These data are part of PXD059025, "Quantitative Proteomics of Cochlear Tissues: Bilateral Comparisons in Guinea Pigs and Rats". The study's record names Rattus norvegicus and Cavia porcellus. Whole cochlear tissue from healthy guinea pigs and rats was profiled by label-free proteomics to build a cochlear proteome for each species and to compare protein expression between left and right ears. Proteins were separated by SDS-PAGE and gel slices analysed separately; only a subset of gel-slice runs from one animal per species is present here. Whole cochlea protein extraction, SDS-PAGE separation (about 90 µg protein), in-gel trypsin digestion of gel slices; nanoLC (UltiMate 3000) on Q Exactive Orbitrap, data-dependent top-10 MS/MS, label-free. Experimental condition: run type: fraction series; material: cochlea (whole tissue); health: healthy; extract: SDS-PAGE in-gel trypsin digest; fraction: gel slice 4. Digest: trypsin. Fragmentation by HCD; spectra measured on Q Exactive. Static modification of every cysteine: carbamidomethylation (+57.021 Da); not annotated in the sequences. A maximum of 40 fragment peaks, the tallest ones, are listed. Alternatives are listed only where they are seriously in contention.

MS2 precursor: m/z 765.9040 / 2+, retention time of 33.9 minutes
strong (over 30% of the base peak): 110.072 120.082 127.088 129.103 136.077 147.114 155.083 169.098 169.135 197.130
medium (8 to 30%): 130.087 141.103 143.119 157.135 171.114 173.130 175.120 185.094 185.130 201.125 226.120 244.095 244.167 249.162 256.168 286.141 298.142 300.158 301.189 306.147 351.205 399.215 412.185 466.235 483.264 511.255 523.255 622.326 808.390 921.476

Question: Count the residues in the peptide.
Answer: Residue count: 15.

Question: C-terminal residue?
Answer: Lysine, i.e. K.

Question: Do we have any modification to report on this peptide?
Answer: None.

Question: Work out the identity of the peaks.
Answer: 120.082 immonium F | 129.103 y1-H2O | 130.087 y1-NH3 | 147.114 y1 | 169.135 a2 | 197.130 b2 | 286.141 int GEV | 298.142 int PAE | 300.158 int LGE | 351.205 y3 | 412.185 int PAEN | 466.235 y4 | 483.264 a5 | 511.255 b5 | 523.255 y5 | 622.326 y6 | 808.390 y8 | 921.476 y9

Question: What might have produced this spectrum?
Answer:
  VPAENVLGEVGDGFK | 99%

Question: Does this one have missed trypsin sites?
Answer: None present.